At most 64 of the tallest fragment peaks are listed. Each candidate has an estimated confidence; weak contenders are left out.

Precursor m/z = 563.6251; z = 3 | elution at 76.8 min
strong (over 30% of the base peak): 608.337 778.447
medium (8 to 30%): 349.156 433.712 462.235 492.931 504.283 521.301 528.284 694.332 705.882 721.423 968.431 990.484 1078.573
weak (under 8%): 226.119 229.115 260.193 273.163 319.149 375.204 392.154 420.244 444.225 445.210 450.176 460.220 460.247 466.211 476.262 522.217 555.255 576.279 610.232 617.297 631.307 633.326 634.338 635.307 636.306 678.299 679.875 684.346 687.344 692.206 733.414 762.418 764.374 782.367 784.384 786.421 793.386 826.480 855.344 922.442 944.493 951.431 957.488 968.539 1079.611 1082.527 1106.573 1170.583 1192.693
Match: DYKIDFEGISNFIK 0.99
Mods: none | Share of listed intensity explained: 48% | Measured neutral mass: 1687.853 Da | Order not shown by the fragments: D1-Y2, K3-D5, N11-F12, I13-K14
Peak identities: y5 at 608.34 | y7 at 778.45 | y4-NH3 at 504.28 | internal ISNF at 462.24 | y12^2 at 705.88 | y6 at 721.42 | y4 at 521.30 | b8 at 968.43 | y2 at 260.19 | b5 at 635.31 | y10-H2O^2 at 576.28 | b5-H2O at 617.30 | b6 at 782.37 | y11-NH3^2 at 633.33

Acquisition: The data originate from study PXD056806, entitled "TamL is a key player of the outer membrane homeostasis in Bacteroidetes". Sample species: Flavobacterium johnsoniae. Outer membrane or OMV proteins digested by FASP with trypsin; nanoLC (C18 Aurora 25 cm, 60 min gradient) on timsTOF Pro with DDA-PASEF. Experimental condition: medium: CYE medium. Enzymatic digestion was performed using trypsin. Spectrometer: timsTOF Pro.